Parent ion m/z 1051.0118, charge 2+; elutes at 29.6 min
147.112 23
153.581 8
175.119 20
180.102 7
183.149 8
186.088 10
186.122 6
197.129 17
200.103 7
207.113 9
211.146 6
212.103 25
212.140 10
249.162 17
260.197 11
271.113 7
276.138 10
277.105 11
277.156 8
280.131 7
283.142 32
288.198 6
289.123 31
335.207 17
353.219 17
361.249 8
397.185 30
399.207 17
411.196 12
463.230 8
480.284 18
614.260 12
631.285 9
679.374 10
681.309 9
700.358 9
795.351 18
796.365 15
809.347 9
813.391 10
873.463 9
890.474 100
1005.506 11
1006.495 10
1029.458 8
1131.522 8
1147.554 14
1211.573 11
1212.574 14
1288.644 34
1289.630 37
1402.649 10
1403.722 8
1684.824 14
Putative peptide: [Formyl]-LM[Oxidation]KPNANPWDPNAQGYLK
Match confidence: 0.85
Other candidates: anything else [0.15]
PTMs: formylation on the N-terminus and oxidation on M2 | Error: -0.4 ppm | Intensity explained: 65% | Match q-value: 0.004 | Organism: Nitrospira moscoviensis | Neutral mass: 2100.009 Da | Residues whose order the peaks leave open: L1-M2, P4-A6, P8-W9, P11-N12, A13-Q14, G15-Y16
What each peak is: y8 (890.474), y11 (1288.644), PNA internal (283.142), b2 (289.123), PNAN internal (397.185), PN internal (212.103), y1 (147.112), y4 (480.284), b3-H2O (399.207), YL-CO internal (249.162), b3-CH4SO (353.219), b7-NH3 (796.365), b10 isotope (1212.574), b10-CH4SO (1147.554), y15 (1684.824), y2 (260.197), b10 (1211.573), y9 (1005.506), NA internal (186.088), b7 (813.391), y12 (1402.649), M[Oxidation]K internal (276.138), y6 (679.374), PNAQGY internal (631.285), y8-NH3 (873.463), YL internal (277.156), b2-H2O (271.113), AQ internal (200.103)

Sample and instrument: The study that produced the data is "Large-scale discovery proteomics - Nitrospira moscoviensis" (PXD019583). The sample derives from Nitrospira moscoviensis. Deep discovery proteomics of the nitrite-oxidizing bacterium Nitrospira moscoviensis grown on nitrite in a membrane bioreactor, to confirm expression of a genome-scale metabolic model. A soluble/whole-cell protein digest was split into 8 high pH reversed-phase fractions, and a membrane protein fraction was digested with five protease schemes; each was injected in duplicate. Recorded for this sample: strain: M-1; genome: NZ_CP011801.1; material: cells; medium: NOB mineral salts medium with nitrite; setting: membrane bioreactor, steady state; extract: membrane protein fraction (DDM solubilised). Protein digestion was performed with trypsin. The data come from Q Exactive.